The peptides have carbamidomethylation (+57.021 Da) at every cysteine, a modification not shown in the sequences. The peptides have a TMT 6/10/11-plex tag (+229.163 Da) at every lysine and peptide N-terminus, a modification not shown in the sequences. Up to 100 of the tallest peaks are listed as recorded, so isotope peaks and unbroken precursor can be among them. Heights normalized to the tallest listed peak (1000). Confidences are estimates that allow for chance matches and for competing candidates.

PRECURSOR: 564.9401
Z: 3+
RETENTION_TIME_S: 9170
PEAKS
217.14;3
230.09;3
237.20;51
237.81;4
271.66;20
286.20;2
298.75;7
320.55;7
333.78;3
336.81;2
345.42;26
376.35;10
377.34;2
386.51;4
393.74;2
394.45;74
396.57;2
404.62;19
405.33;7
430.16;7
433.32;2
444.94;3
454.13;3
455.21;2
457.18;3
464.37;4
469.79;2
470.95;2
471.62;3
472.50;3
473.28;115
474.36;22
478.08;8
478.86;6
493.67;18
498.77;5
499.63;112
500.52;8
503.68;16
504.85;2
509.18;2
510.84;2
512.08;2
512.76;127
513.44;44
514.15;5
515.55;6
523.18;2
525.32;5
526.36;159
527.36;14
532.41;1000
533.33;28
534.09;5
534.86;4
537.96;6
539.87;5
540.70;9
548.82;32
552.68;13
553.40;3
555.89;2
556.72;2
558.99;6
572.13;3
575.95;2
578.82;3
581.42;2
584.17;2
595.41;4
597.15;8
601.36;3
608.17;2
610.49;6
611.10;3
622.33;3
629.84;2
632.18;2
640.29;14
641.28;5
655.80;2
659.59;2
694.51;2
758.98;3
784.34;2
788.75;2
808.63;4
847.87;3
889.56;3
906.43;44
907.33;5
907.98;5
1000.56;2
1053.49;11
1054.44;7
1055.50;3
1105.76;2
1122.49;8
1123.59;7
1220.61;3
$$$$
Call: unidentified
Neutral mass: 1691.798 Da

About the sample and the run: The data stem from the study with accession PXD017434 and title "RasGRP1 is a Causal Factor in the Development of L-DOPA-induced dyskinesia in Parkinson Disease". Sample origin: Mus musculus. Experimental condition: material: striatum; treatment: L-DOPA; extract: phosphopeptide enrichment (Fe-NTA). The peptides come from proteins digested with trypsin. MS2 spectra: CID, acquired on Orbitrap Fusion. Fragment tolerance: 0.5 m/z.